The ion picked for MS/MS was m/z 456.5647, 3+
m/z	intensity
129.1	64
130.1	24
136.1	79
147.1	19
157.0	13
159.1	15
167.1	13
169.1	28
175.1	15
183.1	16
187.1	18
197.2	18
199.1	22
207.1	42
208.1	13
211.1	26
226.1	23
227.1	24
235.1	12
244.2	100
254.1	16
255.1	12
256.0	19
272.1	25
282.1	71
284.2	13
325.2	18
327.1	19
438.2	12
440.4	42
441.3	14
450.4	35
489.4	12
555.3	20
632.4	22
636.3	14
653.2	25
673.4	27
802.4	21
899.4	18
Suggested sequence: AYGVPVKPMT(ph)PK - firm
Modifications: phosphorylation on T10
Theoretical neutral mass: 1366.6720 Da
Precursor mass error: +0.2 ppm
Matched intensity: 46%
Backbone bonds with an ion: 5 of 11
Source protein: Cyclin-dependent kinase 10 (Cdk10, Q3UMM4)
Stretches of unproven order: A1-Y2, G3-V4, P5-K7, P8-T10
Explained peaks:
y2: 244.2
Y immonium: 136.1
y1-H2O: 129.1
a2: 207.1
y8-H3PO4++ or y7++: 440.4
y5: 653.2
y2-NH3: 227.1
y2-H2O: 226.1
y5-H3PO4: 555.3
y1: 147.1
y5-NH3: 636.3
y8++: 489.4
b2: 235.1

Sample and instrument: The sample comes from Mus musculus. Note that the instrument was Orbitrap Fusion Lumos. Fragment m/z values are accurate only to about 0.5.